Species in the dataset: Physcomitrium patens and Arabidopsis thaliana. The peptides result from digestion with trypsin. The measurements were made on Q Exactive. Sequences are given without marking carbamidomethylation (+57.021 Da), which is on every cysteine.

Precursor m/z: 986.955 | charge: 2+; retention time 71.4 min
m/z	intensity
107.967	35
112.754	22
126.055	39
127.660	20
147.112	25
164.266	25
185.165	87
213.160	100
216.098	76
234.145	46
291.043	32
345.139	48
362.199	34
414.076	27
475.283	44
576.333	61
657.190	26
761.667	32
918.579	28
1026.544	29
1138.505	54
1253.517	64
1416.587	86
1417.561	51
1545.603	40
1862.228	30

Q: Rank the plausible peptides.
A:
- VLSQEYDDCTWTLQSK, 99%

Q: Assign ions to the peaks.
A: b2 (213.160); a2 (185.165); y11 (1416.587); internal-SQ (216.098); y10 (1253.517); y5 (576.333); y9 (1138.505); internal-SQE (345.139); y2 (234.145); y4 (475.283); y3 (362.199); y1 (147.112)

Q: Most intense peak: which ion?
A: For m/z 213.160, the assignment is b2: the first 2 residues (VL), charge 1+.

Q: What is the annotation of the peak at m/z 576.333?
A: Ion y5 is the peak at m/z 576.333: the last 5 residues (TLQSK), charge 1+.

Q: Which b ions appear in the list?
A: b2.

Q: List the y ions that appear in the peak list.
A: y1, y2, y3, y4, y5, y9, y10 and y11.